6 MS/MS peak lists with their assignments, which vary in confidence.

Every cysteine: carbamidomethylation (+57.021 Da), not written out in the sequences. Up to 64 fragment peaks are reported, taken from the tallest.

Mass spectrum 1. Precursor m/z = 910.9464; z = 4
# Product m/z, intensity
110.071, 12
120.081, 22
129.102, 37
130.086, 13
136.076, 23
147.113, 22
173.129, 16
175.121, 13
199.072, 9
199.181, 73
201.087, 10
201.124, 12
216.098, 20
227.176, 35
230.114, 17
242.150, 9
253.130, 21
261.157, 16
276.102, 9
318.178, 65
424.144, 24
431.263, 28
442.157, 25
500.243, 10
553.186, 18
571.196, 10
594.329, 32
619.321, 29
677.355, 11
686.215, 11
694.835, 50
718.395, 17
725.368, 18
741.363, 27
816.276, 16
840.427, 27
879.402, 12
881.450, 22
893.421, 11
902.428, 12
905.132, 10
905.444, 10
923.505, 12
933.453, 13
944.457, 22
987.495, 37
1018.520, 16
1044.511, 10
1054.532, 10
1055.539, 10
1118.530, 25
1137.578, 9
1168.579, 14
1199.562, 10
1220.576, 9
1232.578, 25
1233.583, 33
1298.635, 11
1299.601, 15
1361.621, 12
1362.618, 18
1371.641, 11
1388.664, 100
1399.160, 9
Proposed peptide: LITQM(+15.99)QLSLAESEASLGNTNIPASDHYVGPNGFK + a sodium ion in place of a proton (+21.982 Da) (site open)
Chance of being right: 40%
Neutral mass: 3639.756 Da
Ion assignments: y13 at 1388.664, a2 at 199.181, y13 2+ at 694.835, y1-H2O at 129.102, b2 at 227.176, y6 at 619.321, Y immonium at 136.076, y1 at 147.113, y18 2+ at 944.457, y8 at 881.450, F immonium at 120.081, y7 at 718.395, y9 at 1018.520, y1-NH3 at 130.086, H immonium at 110.071, y13-NH3 at 1371.641, y20 2+ at 1044.511, y11 at 1220.576, y27 2+ at 1399.160

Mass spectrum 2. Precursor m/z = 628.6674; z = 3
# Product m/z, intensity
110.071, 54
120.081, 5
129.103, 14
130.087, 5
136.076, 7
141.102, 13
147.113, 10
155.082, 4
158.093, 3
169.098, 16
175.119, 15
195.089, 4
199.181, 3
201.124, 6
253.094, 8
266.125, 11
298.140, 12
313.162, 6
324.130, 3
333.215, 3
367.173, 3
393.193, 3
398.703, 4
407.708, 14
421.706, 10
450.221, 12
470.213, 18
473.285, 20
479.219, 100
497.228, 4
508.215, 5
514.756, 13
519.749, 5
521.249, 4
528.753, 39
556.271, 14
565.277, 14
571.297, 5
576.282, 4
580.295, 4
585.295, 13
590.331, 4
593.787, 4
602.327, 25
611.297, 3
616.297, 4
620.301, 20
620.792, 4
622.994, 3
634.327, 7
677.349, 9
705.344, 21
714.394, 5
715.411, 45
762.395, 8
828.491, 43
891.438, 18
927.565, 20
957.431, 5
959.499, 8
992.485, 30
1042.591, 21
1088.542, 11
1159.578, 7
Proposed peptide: (+42.01)-GGRHPSAHDVILEGAGLR
Chance of being right: 80%
Neutral mass: 1882.980 Da
Ion assignments: b9 2+ at 479.219, H immonium at 110.071, y7 at 715.411, y8 at 828.491, b10 2+ at 528.753, y6 at 602.327, y10 at 1042.591, b7 at 705.344, y9 at 927.565, y5 at 473.285, b9-H2O 2+ at 470.213, y1 at 175.119, b11 2+ at 585.295, b4 at 450.221, b8 2+ at 421.706, a7 at 677.349, int(HD) at 253.094, b3 at 313.162, int(PSAHD) at 508.215, b10-H2O 2+ at 519.749, b9 at 957.431, b6-H2O at 616.297, y11 2+ at 590.331, int(AHD) at 324.130, y1-NH3 at 158.093, parent-NH3 3+ at 622.994

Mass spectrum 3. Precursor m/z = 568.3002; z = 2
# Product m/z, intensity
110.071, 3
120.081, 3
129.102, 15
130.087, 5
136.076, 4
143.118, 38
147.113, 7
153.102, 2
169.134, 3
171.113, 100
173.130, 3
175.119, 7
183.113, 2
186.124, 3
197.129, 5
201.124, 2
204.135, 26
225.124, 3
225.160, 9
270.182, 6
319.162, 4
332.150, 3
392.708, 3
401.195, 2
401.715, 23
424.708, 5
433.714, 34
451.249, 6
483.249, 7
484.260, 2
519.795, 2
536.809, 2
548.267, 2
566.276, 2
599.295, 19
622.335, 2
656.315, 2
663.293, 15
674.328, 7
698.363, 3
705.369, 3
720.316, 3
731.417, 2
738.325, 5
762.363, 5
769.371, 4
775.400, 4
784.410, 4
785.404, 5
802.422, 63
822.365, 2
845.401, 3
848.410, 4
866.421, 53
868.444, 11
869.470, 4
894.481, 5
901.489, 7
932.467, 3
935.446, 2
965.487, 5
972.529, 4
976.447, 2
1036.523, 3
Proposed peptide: VAVPM(+15.99)RFN(+0.98)GK
Chance of being right: 98%
Mods: oxidation on M5 and deamidation on N8 | Matched intensity: 76% | From protein: Laminin subunit alpha-3 (LAMA3, Q16787) | Neutral mass: 1134.586 Da
Ion assignments: b2 at 171.113, y7-CH4SO at 802.422, y7 at 866.421, a2 at 143.118, y7 2+ at 433.714, y2 at 204.135, y7-CH4SO 2+ at 401.715, int(PM(+15.99)RFN(+0.98)) at 663.293, y1-H2O at 129.102, y8-CH4SO at 901.489, y1 at 147.113, y8 2+ at 483.249, b3 at 270.182, y8-CH4SO 2+ at 451.249, int(VP) at 197.129, y8 at 965.487, y1-NH3 at 130.087, y9-CH4SO at 972.529, y6 at 769.371, y3 at 319.162, b8 at 932.467, y2-H2O at 186.124, y9 at 1036.523, y6-CH4SO at 705.369, int(PM(+15.99)RFN(+0.98)G) at 720.316, F immonium at 120.081, int(VP-CO) at 169.134, y5 at 622.335, int(PM(+15.99)RF) at 548.267, b2-H2O at 153.102, int(PM(+15.99)R) at 401.195

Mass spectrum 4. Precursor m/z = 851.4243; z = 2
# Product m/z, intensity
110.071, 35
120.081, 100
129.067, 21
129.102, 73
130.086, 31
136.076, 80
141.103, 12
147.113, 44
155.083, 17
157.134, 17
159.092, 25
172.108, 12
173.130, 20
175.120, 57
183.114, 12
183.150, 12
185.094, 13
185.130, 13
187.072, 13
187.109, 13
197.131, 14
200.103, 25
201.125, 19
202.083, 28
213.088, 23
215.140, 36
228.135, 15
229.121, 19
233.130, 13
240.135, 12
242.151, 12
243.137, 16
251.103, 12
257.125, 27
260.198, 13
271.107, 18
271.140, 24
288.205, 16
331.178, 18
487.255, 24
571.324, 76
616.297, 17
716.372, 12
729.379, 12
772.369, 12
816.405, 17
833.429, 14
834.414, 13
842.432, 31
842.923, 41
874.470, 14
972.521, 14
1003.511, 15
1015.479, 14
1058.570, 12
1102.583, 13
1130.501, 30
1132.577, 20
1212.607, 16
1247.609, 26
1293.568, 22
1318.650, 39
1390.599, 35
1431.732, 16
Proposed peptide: QAAIADAEQRGEMALK
Chance of being right: 70%
Neutral mass: 1700.834 Da
Ion assignments: y1-H2O at 129.102, y1 at 147.113, parent-NH3 2+ at 842.923, y12 at 1318.650, y1-NH3 at 130.086, parent-H2O 2+ at 842.432, y11 at 1247.609, b2 at 200.103, b3 at 271.140, y10 at 1132.577, y13 at 1431.732, y2 at 260.198, y13 2+ at 716.372, a2 at 172.108

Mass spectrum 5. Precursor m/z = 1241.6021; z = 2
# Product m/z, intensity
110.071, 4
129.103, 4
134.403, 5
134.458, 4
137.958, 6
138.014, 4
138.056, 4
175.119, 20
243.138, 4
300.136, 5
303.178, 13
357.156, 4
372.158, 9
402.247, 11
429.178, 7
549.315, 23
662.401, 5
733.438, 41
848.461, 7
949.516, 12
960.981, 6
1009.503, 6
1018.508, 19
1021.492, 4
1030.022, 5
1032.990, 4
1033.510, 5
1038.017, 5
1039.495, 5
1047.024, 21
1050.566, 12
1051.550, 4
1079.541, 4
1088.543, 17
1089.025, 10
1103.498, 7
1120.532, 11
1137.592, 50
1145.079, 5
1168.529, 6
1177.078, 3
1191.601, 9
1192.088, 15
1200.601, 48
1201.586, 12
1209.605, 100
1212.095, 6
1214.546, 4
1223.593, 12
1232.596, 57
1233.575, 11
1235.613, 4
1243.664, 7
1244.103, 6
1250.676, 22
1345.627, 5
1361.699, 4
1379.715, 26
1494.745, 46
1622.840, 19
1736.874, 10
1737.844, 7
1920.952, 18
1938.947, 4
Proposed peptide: ELM(+15.99)GPW(+15.99)NKDEISTTDAIFVQR
Chance of being right: 85%
Alternatives: ELM(+15.99)GP(+15.99)WNKDEISTTDAIFVQR - 5%
The site of the modification is ambiguous.
Mods: oxidation on M3 and oxidation on W6 | Matched intensity: 75% | From protein: Plasminogen activator inhibitor 1 (SERPINE1, P05121) | Neutral mass: 2481.190 Da
Ion assignments, taking the likeliest candidate: parent-CH4SO 2+ at 1209.605, parent-H2O 2+ at 1232.596, y10 at 1137.592, y13 at 1494.745, y6 at 733.438, y12 at 1379.715, y4 at 549.315, y11 at 1250.676, y18 2+ at 1047.024, y1 at 175.119, y17 2+ at 1018.508, y14 at 1622.840, y16-H2O at 1920.952, y19-CH4SO 2+ at 1088.543, y2 at 303.178, y8 at 949.516, y9 at 1050.566, y3 at 402.247, y19 2+ at 1120.532, y15 at 1736.874, b3-H2O at 372.158, y7 at 848.461, b4-H2O at 429.178, b9 at 1103.498, y17-H2O 2+ at 1009.503, b10-CH4SO at 1168.529, y16-H2O 2+ at 960.981, y18-H2O 2+ at 1038.017, b11 at 1345.627, y5 at 662.401, int(PW(+15.99)) at 300.136, y20-CH4SO 2+ at 1145.079, b2 at 243.138, y16 at 1938.947, int(GPW(+15.99)) at 357.156, y12-H2O at 1361.699, y20 2+ at 1177.078

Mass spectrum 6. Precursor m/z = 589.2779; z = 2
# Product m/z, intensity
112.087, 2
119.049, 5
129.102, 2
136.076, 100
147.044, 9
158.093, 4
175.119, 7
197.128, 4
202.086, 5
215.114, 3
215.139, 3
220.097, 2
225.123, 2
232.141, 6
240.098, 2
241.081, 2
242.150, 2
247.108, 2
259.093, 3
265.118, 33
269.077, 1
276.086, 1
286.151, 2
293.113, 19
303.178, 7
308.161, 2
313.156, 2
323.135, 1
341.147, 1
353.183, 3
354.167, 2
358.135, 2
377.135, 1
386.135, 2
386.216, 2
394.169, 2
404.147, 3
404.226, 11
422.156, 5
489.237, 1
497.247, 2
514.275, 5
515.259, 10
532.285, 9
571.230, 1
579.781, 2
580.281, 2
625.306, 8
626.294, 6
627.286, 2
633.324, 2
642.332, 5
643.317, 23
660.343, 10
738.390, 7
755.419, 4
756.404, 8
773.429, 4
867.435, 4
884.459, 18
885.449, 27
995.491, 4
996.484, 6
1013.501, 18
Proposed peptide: no peptide assigned
Neutral mass: 1176.541 Da

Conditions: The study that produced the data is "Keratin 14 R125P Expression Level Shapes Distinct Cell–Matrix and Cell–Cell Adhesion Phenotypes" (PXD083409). The material is from Homo sapiens. The proteins were cleaved with trypsin. Instrument | Q Exactive HF.